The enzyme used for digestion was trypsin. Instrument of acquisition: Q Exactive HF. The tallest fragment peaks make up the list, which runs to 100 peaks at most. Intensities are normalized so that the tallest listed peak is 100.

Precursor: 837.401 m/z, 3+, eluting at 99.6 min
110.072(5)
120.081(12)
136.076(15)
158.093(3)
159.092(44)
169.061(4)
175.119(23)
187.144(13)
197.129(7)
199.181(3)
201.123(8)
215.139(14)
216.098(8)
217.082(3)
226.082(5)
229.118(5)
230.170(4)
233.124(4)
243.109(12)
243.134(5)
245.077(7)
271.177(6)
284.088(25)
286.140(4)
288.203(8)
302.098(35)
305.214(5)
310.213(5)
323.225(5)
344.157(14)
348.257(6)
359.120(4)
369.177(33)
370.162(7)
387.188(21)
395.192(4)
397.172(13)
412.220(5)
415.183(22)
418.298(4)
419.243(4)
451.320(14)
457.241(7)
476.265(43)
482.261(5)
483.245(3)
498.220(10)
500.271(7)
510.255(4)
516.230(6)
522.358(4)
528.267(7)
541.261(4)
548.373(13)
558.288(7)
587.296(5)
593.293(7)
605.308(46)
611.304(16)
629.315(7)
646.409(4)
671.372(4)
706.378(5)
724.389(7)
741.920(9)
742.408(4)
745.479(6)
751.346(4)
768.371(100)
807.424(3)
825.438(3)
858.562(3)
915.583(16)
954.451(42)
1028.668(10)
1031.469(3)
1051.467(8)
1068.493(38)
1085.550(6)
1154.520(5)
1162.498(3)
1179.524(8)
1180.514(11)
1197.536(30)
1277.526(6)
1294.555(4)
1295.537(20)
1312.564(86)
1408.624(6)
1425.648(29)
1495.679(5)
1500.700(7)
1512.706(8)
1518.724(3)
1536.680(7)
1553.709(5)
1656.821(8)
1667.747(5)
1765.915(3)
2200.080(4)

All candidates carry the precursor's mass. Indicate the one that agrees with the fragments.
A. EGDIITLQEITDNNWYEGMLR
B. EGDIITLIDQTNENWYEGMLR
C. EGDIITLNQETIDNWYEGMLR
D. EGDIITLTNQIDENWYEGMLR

D fits best.

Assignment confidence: confident
Peak annotations: 136.076: Y immonium | 158.093: y1-NH3 | 159.092: W immonium | 169.061: b2-H2O | 175.119: y1 | 187.144: int(IT-CO) | 197.129: int(IT-H2O) | 201.123: int(DI-CO) | 215.139: int(IT) | 216.098: int(TN) | 217.082: int(DE-CO) | 229.118: int(DI) | 243.109: int(NQ) | 245.077: int(DE) | 271.177: y2-NH3 | 284.088: b3-H2O | 286.140: int(GDI) | 288.203: y2 | 302.098: b3 | 344.157: int(TNQ) | 359.120: int(DEN) | 387.188: a4 | 397.172: b4-H2O | 415.183: b4 | 419.243: y3 | 457.241: int(LTNQ) | 476.265: y4 | 500.271: a5 | 510.255: b5-H2O | 528.267: b5 | 587.296: y5-H2O | 605.308: y5 | 611.304: b6-H2O | 629.315: b6 | 724.389: b7-H2O | 751.346: y6-NH3 | 768.371: y6 | 825.438: b8-H2O | 954.451: y7 | 1051.467: y8-NH3 | 1068.493: y8 | 1085.550: b10 | 1179.524: y9-H2O | 1180.514: y9-NH3 | 1197.536: y9 | 1294.555: y10-H2O | 1295.537: y10-NH3 | 1312.564: y10 | 1408.624: y11-NH3 | 1425.648: y11 | 1536.680: y12-NH3 | 1553.709: y12 | 1667.747: y13